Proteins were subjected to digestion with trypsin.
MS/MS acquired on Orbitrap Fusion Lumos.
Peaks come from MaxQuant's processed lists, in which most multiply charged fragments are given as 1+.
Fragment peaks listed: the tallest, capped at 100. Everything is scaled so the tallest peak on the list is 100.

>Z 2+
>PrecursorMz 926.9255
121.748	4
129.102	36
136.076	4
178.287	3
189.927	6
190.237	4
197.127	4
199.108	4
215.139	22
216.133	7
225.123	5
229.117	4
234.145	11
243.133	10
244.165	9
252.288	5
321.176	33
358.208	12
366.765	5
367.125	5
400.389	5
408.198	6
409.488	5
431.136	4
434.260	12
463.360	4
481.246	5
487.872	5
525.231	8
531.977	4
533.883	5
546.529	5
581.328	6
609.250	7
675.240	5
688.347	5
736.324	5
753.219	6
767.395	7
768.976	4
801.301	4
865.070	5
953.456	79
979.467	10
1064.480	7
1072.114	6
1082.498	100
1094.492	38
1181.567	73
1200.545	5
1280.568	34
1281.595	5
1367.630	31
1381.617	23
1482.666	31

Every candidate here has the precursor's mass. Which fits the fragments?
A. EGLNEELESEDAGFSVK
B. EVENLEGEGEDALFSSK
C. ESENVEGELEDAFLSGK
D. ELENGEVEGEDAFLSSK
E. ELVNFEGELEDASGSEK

Answer: D
Matched b and y ions by option: 1 for A, 7 for B, 0 for C, 10 for D and 2 for E.

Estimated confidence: high
Assignments:
ion	m/z
y2	234.145
y3	321.176
y4	434.260
y5	581.328
y7	767.395
y9	953.456
y10	1082.498
y11	1181.567
y13	1367.630
b2	243.133
y1-H2O	129.102
y2-H2O	216.133
y10-H2O	1064.480
b2-H2O	225.123
b5-H2O	525.231
a2	215.139
int(EV)	229.117